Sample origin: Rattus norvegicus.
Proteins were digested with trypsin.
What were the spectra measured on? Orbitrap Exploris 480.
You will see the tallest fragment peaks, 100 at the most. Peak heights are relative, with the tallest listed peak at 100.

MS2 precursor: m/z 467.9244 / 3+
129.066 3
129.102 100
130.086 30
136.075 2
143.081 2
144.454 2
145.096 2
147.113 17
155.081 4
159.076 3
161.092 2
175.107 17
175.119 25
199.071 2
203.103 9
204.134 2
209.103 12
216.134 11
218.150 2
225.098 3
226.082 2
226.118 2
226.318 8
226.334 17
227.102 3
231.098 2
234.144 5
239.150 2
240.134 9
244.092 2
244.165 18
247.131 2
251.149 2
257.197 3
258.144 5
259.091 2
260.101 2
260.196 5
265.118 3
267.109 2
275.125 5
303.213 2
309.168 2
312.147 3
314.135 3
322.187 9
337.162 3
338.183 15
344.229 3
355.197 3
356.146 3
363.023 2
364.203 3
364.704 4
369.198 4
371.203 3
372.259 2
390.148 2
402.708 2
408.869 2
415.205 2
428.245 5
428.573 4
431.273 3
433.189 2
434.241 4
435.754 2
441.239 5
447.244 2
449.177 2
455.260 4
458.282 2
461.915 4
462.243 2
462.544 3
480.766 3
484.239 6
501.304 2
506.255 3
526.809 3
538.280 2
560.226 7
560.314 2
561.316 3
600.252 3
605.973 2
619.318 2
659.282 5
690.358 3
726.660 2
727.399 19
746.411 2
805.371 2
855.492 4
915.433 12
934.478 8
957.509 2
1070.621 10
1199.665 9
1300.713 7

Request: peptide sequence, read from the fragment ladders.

The precursor at m/z 467.9244 with charge 3+ has a neutral mass of 1400.751 Da.

The y series goes from the C-terminus, and its starting value is water plus a proton (19.018):
y1 147.113: +128.095 = K
y2 244.165: +97.052 = P
y3 372.259: +128.094 = K
y4 501.304: +129.045 = E
y6 727.399: +226.095 = a gap that could be E + P
y7 855.492: +128.093 = K
y9 1070.621: +215.129 = a gap that could be K + S
y10 1199.665: +129.044 = E
y11 1300.713: +101.048 = T
From the last y ion up to MH+: 101.05 = T

So far the sequence reads TTE[gap 215.129]K[gap 226.095]EKPK, with masses in place of the unread parts.

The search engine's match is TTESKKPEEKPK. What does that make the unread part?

SK accounts for the 215.129 gap (calc. 215.127).
PE accounts for the 226.095 gap (calc. 226.095).
The whole peptide comes to 1400.751 Da, against 1400.751 measured.

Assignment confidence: 99%
Fragment matches:
m/z 129.102: y1-H2O
m/z 130.086: y1-NH3
m/z 727.399: y6
m/z 244.165: y2
m/z 147.113: y1
m/z 175.107: a2
m/z 1070.621: y9
m/z 203.103: b2
m/z 1199.665: y10
m/z 1300.713: y11
m/z 484.239: KPEE internal
m/z 434.241: y11+++
m/z 855.492: y7
m/z 355.197: y6-H2O++
m/z 314.135: b3-H2O
m/z 364.203: y6++
m/z 356.146: PEE internal
m/z 526.809: y9-H2O++
m/z 344.229: SKK internal
m/z 372.259: y3
m/z 501.304: y4